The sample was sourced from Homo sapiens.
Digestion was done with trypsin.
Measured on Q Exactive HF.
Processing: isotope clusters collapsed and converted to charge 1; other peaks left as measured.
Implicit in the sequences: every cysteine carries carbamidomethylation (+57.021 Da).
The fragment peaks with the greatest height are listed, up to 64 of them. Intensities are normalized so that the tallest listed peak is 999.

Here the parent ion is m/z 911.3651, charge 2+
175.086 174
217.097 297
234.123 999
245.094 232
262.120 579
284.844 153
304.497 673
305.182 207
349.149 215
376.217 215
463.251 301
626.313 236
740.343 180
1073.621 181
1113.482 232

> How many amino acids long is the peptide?
Length: 16 residues.

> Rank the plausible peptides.
NFSNMDDEENYSAASK
Posterior probability: 99%

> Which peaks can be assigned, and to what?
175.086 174 n/a
217.097 297 n/a
234.123 999 a2
245.094 232 b2-NH3
262.120 579 b2
284.844 153 n/a
304.497 673 n/a
305.182 207 y3
349.149 215 b3
376.217 215 y4
463.251 301 y5
626.313 236 y6
740.343 180 y7
1073.621 181 n/a
1113.482 232 y10

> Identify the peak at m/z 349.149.
m/z 349.149 = b3; the first 3 residues (NFS), charge 1+.